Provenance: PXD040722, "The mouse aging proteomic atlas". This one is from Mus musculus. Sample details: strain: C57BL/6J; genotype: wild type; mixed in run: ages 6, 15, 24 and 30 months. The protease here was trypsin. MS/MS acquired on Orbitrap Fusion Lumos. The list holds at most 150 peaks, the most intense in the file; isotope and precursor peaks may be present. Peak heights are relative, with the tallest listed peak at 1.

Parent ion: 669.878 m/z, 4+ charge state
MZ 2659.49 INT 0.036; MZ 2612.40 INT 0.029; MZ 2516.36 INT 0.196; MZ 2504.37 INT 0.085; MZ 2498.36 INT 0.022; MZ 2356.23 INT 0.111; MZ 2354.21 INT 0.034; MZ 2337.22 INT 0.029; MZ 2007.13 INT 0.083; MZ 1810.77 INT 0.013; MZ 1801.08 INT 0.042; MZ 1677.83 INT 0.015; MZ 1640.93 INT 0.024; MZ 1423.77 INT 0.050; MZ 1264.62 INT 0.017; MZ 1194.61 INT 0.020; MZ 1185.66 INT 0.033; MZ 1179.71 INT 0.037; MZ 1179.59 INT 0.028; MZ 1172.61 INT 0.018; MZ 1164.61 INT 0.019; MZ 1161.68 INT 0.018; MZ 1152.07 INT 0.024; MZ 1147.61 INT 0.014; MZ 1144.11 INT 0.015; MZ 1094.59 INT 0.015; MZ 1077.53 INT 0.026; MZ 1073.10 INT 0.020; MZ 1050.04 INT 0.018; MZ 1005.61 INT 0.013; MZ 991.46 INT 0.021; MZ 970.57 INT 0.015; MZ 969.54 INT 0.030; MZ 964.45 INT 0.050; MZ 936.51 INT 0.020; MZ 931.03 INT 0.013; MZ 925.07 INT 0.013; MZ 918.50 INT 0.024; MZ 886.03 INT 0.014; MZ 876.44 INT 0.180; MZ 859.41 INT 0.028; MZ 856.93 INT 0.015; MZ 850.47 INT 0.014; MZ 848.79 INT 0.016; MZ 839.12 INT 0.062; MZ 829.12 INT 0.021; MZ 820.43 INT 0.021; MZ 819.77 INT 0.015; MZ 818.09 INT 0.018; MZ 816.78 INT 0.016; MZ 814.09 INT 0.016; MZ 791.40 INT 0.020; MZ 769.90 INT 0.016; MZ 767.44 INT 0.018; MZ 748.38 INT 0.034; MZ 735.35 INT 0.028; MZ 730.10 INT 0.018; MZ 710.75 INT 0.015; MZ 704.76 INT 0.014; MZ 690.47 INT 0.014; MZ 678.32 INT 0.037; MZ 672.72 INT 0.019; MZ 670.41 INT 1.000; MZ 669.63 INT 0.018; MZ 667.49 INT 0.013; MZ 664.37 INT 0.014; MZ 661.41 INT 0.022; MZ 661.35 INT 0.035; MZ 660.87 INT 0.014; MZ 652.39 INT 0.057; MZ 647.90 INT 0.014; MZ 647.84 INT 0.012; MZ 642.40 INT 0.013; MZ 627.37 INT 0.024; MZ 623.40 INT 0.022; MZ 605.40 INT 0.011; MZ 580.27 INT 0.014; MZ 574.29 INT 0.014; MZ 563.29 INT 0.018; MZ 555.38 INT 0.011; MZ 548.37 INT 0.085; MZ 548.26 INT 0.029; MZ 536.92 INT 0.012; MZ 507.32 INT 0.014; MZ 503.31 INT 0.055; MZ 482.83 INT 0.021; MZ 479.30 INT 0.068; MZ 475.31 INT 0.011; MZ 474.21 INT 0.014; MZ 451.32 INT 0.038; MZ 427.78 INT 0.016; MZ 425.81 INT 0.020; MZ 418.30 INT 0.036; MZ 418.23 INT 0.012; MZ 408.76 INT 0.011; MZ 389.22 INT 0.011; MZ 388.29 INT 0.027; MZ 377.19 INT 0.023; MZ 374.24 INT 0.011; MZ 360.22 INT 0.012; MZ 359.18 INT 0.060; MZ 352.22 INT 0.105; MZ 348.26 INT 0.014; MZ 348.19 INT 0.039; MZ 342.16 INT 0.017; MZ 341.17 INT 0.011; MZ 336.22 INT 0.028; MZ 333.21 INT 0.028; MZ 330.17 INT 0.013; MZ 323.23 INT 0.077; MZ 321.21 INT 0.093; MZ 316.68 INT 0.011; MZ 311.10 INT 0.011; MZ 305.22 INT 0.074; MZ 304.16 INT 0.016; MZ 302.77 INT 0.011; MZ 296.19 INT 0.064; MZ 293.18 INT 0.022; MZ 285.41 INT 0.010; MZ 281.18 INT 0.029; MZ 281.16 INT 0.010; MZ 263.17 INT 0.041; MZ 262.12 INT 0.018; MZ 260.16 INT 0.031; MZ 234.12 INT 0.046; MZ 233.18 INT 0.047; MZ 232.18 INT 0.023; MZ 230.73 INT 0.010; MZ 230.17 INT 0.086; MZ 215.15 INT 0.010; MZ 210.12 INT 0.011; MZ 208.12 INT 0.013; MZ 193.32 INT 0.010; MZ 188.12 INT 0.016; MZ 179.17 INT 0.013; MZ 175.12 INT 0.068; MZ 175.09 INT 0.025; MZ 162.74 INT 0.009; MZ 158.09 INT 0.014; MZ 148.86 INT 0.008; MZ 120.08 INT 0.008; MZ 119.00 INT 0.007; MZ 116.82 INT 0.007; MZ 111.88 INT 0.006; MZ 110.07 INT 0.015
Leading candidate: [+304.2071]-LK[+304.2071]NSSDK[+304.2071]DQSLGNW[+15.9949]R
How sure: 0.90
Also possible: none found
Mods: a TMTpro tag on the N-terminus, a TMTpro tag on K2, a TMTpro tag on K7 and oxidation on W14; Calculated mass: 2675.4813 Da; Intensity explained: 17%; Cleavages seen: 12 of 14; Protein match: Lamin-B2 (Lmnb2, P21619); Protein positions: 464-478; Taxon: Mus musculus; Stretches of unproven order: G12-N13
Assignments: 158.09 (y1-NH3); 175.12 (y1); 305.22 (cleaved tag); 359.18 (y2-H2O); 377.19 (y2); 418.30 (b1); 425.81 (b2 2+); 474.21 (y3-NH3); 482.83 (b3 2+); 548.26 (y4); 627.37 (b6 2+); 661.35 (y5); 672.72 (b10 3+); 748.38 (y6); 767.44 (b13 3+); 769.90 (y10 2+); 856.93 (y12 2+); 859.41 (y7-NH3); 876.44 (y7); 991.46 (y8); 1423.77 (y9); 1801.08 (b8)